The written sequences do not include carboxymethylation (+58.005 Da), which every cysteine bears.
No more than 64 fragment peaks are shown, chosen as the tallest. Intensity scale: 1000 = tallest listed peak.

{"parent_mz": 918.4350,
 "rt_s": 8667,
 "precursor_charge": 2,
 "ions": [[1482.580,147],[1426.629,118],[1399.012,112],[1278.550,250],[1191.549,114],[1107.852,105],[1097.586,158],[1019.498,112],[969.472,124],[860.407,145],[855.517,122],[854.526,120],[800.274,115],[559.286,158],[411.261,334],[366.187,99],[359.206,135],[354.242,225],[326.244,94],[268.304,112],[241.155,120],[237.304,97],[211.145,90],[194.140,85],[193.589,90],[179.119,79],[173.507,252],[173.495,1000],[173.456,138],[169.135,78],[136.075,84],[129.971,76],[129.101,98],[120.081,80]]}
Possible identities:
#1 (fo)-VLLGFSSDESDVEASPR, 40%
Neutral mass: 1834.855 Da
Annotation: 120.081 [Imm-F], 241.155 [b2], 326.244 [a3], 354.242 [b3], 359.206 [y3], 411.261 [b4], 559.286 [y5], 860.407 [y8], 1278.550 [y12]

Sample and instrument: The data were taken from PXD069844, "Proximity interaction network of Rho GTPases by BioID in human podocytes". Sample: Homo sapiens. Sample details: material: immortalized podocytes, streptavidin pulldown; treatment: BioID bait Cdc42; genotype: wild type. Proteins were cut into peptides with trypsin. Data acquired on Orbitrap Fusion.